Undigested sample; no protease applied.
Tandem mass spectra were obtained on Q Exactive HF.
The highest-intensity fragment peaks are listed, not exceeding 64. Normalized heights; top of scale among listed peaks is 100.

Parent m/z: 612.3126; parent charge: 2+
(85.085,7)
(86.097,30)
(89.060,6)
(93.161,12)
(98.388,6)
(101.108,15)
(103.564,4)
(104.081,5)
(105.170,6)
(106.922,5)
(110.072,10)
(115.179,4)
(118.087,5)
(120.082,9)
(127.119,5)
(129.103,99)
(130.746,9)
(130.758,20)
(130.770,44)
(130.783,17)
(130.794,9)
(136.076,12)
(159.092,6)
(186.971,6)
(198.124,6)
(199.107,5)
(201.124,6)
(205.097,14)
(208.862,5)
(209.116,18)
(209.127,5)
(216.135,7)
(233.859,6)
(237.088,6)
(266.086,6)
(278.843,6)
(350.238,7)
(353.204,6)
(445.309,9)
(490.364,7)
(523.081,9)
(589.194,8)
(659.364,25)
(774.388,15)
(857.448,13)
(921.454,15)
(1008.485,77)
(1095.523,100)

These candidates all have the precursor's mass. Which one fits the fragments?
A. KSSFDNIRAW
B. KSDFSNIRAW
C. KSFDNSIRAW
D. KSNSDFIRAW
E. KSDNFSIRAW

A, sequence KSSFDNIRAW. Totals of matched b and y ions: 7 for A, 5 for B, 4 for C, 4 for D and 4 for E.

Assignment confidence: 99%
Peak labels: 86.097 imm L/I; 101.108 a1; 120.082 imm F; 159.092 imm W; 198.124 b2-H2O; 199.107 b2-NH3; 205.097 y1; 216.135 b2; 659.364 y5; 774.388 y6; 921.454 y7; 1008.485 y8; 1095.523 y9